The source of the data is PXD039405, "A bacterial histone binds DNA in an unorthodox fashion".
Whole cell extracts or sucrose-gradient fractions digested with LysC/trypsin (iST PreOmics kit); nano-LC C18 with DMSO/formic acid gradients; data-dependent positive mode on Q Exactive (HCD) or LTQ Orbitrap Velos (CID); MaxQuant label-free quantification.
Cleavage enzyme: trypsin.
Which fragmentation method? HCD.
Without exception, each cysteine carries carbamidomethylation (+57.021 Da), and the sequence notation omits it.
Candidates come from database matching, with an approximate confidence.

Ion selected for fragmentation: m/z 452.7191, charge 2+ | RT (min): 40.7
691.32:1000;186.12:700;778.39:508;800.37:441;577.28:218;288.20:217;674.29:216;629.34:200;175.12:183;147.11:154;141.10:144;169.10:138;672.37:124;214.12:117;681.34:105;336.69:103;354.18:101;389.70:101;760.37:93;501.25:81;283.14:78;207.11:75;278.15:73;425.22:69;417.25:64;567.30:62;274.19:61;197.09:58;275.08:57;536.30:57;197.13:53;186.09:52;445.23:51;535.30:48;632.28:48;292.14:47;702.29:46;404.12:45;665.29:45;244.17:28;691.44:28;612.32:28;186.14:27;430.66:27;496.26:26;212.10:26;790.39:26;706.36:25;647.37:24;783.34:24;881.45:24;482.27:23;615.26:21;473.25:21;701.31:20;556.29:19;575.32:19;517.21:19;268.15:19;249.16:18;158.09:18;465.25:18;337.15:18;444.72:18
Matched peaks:
* 175.12 = y1 +R
* 288.20 = y2 +I
* 417.25 = y3 +E
* 577.28 = y4 +C
* 691.32 = y5 +N
* 790.39 = y6 +V
* 214.12 = b2 +NV
* 158.09 = y1-NH3
* 674.29 = y5-NH3
* 197.09 = b2-NH3
* 186.12 = a2
* 275.08 = int NC
* 404.12 = int NCE
Possible peptides:
  NVNCEIR [high]
Mods: only the fixed ones; Chemical formula: C35H61N13O13S; Calculated mass: 903.4233 Da; Precursor mass error: +0.4 ppm; Bond coverage: 6 of 6; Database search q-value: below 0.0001; Protein match: Vitamin B12-dependent ribonucleotide reductase (nrdJ, Q6MNP6); Observed mass: 903.424 Da; Stretches of unproven order: none